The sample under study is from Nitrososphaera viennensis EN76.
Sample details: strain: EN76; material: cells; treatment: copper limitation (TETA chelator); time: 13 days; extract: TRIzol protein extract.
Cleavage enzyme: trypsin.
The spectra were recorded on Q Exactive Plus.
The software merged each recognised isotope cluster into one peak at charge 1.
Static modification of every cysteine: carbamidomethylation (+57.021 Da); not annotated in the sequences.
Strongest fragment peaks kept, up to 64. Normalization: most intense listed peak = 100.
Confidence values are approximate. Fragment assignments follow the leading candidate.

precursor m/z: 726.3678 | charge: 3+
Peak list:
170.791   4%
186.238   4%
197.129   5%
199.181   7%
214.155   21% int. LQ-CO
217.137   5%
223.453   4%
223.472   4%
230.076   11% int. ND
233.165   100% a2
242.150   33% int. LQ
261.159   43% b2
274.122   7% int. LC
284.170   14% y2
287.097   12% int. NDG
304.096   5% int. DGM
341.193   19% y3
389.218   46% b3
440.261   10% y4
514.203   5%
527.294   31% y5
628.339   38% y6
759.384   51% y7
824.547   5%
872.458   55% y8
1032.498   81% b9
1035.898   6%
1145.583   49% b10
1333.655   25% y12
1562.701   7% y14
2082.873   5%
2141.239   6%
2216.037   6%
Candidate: FLQILNDGMLCLMTSVGHK
How sure: high
Mods: only the fixed ones
Molecular formula: C95H157N25O27S3
Source protein: Methyltransferase type 11 (NVIE_003180, A0A060HFZ6)